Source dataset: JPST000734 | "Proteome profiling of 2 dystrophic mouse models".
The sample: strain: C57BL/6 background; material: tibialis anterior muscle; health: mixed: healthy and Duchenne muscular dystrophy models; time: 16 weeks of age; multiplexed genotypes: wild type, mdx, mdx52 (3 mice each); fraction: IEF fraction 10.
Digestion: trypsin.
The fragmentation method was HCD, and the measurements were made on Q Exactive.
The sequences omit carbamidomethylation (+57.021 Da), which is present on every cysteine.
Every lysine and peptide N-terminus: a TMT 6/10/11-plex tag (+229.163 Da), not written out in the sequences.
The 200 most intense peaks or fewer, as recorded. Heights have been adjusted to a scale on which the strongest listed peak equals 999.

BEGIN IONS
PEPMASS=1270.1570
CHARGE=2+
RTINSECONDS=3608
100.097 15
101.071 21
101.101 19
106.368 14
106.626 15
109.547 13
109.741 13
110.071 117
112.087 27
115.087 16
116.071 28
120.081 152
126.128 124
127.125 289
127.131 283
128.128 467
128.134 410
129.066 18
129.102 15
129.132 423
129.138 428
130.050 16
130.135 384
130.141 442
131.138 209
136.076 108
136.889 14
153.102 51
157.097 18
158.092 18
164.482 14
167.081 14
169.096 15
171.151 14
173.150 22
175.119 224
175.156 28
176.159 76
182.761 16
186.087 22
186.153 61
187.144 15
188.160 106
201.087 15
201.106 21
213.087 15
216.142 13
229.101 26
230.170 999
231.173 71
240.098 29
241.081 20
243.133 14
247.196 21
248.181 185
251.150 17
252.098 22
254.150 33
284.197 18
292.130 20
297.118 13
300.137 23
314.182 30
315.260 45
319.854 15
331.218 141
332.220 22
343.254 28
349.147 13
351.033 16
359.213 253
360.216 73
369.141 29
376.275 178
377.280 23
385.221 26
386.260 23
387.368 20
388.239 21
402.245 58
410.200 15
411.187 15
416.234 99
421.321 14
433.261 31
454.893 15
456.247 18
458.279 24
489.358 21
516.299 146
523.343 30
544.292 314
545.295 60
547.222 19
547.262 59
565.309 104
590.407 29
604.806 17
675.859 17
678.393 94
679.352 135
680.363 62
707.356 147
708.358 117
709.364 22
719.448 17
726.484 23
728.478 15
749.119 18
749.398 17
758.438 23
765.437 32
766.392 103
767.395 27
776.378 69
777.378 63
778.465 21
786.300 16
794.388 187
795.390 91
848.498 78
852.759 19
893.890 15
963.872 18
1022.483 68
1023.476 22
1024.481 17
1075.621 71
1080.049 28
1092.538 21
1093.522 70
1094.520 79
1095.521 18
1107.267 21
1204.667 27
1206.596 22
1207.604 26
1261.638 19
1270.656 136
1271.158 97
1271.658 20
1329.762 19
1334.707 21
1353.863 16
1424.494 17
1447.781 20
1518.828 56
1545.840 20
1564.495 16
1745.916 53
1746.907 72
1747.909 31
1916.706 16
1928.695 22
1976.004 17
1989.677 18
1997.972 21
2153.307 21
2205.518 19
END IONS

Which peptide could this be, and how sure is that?
Q(+0.98)GQYSPMAIEEQVAVIYAGVR (99%)

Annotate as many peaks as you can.
y1 175.119
y4 402.245
y5 565.309
y6 678.393
y8 848.498
y10 1075.621
y11 1204.667
y16 1745.916
b1 359.213
b2 416.234
b3 544.292
b4 707.356
b5 794.388
b7 1022.483
b8 1093.522
b9 1206.596
y1-NH3 158.092
y3-NH3 314.182
y4-NH3 385.221
b5-H2O 776.378
a1 331.218
a2 388.239
a3 516.299
a5 766.392
parent-NH3^2 1261.638
int AVI 284.197
int YAG 292.130
int PMA 300.137
Imm-Q 101.071
Imm-R-NH3 112.087
Imm-Y 136.076
tag ion 230.170
reporter ion 126.128
reporter ion 127.125
reporter ion 127.131
reporter ion 128.128
reporter ion 128.134
reporter ion 129.132
reporter ion 129.138
reporter ion 130.135
reporter ion 130.141
reporter ion 131.138
tag ion 13C 231.173
a1 13C 332.220
b1 13C 360.216
b3 13C 545.295
b4 13C 708.358
b4 13C2 709.364
a5 13C 767.395
b5-H2O 13C 777.378
b5 13C 795.390
b8 13C 1094.520
b8 13C2 1095.521
b9 13C 1207.604
y16 13C 1746.907
y16 13C2 1747.909

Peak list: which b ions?
b1, b2, b3, b4, b5, b7, b8 and b9.

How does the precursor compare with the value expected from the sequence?
The calculated m/z comes out at 1270.1568, for an error of +0.1 ppm.

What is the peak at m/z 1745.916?
m/z: 1745.916 | Ion: y16 | Description: the last 16 residues (PMAIEEQVAVIYAGVR), charge 1+